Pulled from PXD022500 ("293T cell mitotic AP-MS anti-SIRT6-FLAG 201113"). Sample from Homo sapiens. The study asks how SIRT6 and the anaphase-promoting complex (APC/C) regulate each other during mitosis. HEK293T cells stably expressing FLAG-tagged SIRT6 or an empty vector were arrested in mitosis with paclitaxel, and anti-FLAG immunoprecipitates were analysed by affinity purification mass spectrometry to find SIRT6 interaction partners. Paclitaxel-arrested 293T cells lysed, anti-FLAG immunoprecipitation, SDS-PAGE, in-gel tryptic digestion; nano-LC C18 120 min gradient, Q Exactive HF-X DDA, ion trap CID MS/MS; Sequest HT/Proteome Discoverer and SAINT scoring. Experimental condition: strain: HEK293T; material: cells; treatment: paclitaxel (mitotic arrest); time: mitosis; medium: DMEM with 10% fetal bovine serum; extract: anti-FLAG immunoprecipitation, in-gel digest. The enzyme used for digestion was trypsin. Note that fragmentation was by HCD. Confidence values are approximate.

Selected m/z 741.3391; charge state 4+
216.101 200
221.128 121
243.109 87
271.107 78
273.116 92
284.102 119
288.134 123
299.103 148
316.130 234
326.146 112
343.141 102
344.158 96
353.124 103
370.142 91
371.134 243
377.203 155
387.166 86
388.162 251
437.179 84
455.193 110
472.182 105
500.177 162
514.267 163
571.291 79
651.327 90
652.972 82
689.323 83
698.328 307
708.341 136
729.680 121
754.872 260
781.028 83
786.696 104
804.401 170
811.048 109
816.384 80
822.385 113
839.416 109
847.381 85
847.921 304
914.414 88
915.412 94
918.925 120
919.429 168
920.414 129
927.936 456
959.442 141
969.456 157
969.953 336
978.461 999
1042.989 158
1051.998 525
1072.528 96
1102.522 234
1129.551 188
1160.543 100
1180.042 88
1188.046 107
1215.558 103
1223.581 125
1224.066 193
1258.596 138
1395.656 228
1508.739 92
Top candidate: SNWEAGNTFTC[Carbamidomethyl]SVLHEGLHNH[Carbamidomethyl]HTEK - 45% / SNWEAGNTFTC[Carbamidomethyl]SVLHEGLHNHH[Carbamidomethyl]TEK - 30%
Precursor neutral mass: 2961.327 Da
Annotated peaks (first sequence):
216.101 200 unknown
221.128 121 unknown
243.109 87 AGN internal
271.107 78 unknown
273.116 92 unknown
284.102 119 unknown
288.134 123 WE-CO internal
299.103 148 unknown
316.130 234 WE internal
326.146 112 unknown
343.141 102 unknown
344.158 96 AGNT internal
353.124 103 unknown
370.142 91 unknown
371.134 243 b3-NH3
377.203 155 y3
387.166 86 WEA internal
388.162 251 b3
437.179 84 unknown
455.193 110 unknown
472.182 105 unknown
500.177 162 b4-NH3
514.267 163 y4
571.291 79 unknown
651.327 90 unknown
652.972 82 unknown
689.323 83 y11-H2O^2+
698.328 307 y11^2+
708.341 136 y5
729.680 121 unknown
754.872 260 y12^2+
781.028 83 unknown
786.696 104 unknown
804.401 170 y13^2+
811.048 109 unknown
816.384 80 unknown
822.385 113 y6
839.416 109 y14-NH3^2+
847.381 85 unknown
847.921 304 y14^2+
914.414 88 unknown
915.412 94 unknown
918.925 120 y15-H2O^2+
919.429 168 y15-NH3^2+
920.414 129 unknown
927.936 456 y15^2+
959.442 141 y7
969.456 157 y16-H2O^2+
969.953 336 y16-NH3^2+
978.461 999 y16^2+
1042.989 158 y17-H2O^2+
1051.998 525 y17^2+
1072.528 96 y8
1102.522 234 y18^2+
1129.551 188 y9
1160.543 100 unknown
1180.042 88 unknown
1188.046 107 y20^2+
1215.558 103 unknown
1223.581 125 y21^2+
1224.066 193 unknown
1258.596 138 y10
1395.656 228 y11
1508.739 92 y12